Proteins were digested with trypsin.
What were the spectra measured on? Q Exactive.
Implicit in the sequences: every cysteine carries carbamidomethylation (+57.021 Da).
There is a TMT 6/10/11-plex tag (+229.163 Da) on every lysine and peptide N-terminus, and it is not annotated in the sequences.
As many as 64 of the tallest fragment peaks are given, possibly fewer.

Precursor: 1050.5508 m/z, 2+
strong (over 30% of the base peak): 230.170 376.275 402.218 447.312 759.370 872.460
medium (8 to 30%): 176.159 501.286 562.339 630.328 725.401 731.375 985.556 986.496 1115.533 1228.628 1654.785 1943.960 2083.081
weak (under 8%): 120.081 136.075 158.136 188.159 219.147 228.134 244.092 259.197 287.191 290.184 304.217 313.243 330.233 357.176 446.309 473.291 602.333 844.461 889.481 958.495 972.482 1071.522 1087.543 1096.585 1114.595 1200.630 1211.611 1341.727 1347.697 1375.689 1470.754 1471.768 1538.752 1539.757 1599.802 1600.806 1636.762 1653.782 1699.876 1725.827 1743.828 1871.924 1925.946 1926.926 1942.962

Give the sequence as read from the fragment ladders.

With a charge of 2+, the precursor at m/z 1050.5508 amounts to 2099.087 Da as a neutral molecule.

y ions in order from the C-terminus, measured from water plus a proton (19.018):
y1 376.275: +357.257 = K(+229.16)
y2 447.312: +71.037 = A
y3 562.339: +115.027 = D
y4 725.401: +163.062 = Y
y6 985.556: +260.155 = a gap that could be F + L/I
y7 1114.595: +129.039 = E
y9 1341.727: +227.132 = a gap that could be A + R, or L/I + N, or Q + V
y10 1470.754: +129.027 = E
y11 1599.802: +129.048 = E
How far from the last y ion to MH+? 500.29 = a gap that could be D + R, after taking off the terminal +229.16

The b series is read from the N-terminus and starts from a proton (1.007):
b1 287.191: +286.184 = G with the terminal +229.16
b2 402.218: +115.027 = D
b3 501.286: +99.068 = V
b4 630.328: +129.042 = E
b5 759.370: +129.042 = E
b6 872.460: +113.090 = L/I
b7 986.496: +114.036 = N
b8 1115.533: +129.037 = E
b9 1228.628: +113.095 = L/I
b10 1375.689: +147.061 = F
b11 1538.752: +163.063 = Y
b12 1653.782: +115.030 = D
Final b -> MH+ less water: 428.30 = a gap that could be A + K(+229.16)

Peptide: GDVEEINELFYDAK | calculated mass: 2099.083 Da. The masses do not tell L from I, so that choice is not read from the ladders.

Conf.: near certain, 99%
Matched peaks: 376.275: y1, 447.312: y2, 562.339: y3, 725.401: y4, 985.556: y6, 1114.595: y7, 1341.727: y9, 1470.754: y10, 1599.802: y11, 287.191: b1, 402.218: b2, 501.286: b3, 630.328: b4, 759.370: b5, 872.460: b6, 986.496: b7, 1115.533: b8, 1228.628: b9, 1375.689: b10, 1538.752: b11, 1653.782: b12, 1096.585: y7-H2O, 1636.762: b12-NH3, 259.197: a1, 473.291: a3, 602.333: a4, 731.375: a5, 844.461: a6, 1087.543: a8, 1200.630: a9, 1347.697: a10, 228.134: int. IN, 244.092: int. NE, 357.176: int. EIN, 120.081: imm F, 136.075: imm Y, 230.170: whole tag